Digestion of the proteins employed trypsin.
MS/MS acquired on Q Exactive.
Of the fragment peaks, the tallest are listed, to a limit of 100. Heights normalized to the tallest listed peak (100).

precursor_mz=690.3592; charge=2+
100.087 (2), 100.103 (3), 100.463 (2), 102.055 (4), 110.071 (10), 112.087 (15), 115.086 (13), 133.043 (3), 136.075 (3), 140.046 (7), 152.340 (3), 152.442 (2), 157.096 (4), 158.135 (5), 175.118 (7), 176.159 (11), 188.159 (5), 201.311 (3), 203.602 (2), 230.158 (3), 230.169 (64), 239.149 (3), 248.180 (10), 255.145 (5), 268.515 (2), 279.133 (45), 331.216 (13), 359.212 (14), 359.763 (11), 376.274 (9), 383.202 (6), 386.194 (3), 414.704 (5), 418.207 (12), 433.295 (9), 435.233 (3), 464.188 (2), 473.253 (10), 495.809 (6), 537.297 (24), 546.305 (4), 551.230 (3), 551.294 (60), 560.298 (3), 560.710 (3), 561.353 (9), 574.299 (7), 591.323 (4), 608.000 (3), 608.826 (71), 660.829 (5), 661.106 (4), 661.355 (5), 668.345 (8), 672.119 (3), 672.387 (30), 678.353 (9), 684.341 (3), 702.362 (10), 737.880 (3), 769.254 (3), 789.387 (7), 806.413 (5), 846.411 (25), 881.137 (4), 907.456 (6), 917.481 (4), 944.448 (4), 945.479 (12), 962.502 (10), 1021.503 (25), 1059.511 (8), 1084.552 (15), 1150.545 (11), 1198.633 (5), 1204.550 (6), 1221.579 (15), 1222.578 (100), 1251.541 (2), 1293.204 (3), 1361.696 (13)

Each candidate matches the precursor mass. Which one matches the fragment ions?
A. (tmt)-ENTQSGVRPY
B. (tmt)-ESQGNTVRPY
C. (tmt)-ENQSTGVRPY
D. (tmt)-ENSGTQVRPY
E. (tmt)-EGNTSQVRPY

Candidate A, (tmt)-ENTQSGVRPY.

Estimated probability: 0.99
Annotation: [(279.133, "y2"), (435.233, "y3"), (591.323, "y5"), (678.353, "y6"), (806.413, "y7"), (907.456, "y8"), (1021.503, "y9"), (359.212, "b1"), (473.253, "b2"), (574.299, "b3"), (702.362, "b4"), (789.387, "b5"), (846.411, "b6"), (945.479, "b7"), (551.294, "b8++"), (1198.633, "b9"), (418.207, "y3-NH3"), (1084.552, "b8-NH3"), (331.216, "a1"), (546.305, "a3"), (917.481, "a7"), (102.055, "imm(E)"), (112.087, "imm(R-NH3)"), (136.075, "imm(Y)"), (230.169, "intact tag")]